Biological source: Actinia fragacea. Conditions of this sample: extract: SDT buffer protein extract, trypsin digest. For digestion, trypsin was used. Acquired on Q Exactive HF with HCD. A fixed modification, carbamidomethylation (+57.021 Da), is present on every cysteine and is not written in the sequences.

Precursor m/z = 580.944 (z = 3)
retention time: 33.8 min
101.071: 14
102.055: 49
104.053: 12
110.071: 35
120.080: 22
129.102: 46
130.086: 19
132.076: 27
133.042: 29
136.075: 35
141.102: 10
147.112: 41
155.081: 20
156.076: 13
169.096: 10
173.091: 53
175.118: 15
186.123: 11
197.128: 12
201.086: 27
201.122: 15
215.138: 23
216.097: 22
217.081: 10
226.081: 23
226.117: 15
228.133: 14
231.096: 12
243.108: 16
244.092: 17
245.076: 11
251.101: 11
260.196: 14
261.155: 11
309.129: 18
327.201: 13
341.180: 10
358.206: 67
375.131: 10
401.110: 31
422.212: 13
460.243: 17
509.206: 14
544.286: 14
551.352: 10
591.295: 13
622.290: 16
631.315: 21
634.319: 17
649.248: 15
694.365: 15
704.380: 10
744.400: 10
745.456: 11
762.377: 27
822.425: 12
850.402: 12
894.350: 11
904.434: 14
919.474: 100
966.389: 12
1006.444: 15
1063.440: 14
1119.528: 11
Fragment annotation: y1 = 147.112, y2 = 260.196, y5 = 634.319, y7 = 762.377, y9 = 1006.444, y10 = 1119.528, b2 = 201.086, b5 = 509.206, b6 = 622.290, b8 = 850.402, y1-H2O = 129.102, y1-NH3 = 130.086, a2 = 173.091, internal GAN = 243.108, internal NGH = 309.129, internal NEM = 375.131, internal NGHL = 422.212, Imm-E = 102.055, Imm-M = 104.053, Imm-H = 110.071
Possible peptides:
1. AENGHLIDEGANEMIK: 0.99
Monoisotopic mass: 1739.8148 Da
Intensity explained: 36%
Bonds covered: 9 of 15
Source protein: dihydropyrimidinase (LOC116307765, A0A6P8JAU8)
Residues: 193-208
Specificity: one end was not made by the enzyme
Order taken from the database: A1-E2, N3-H5, G10-A11, N12-M14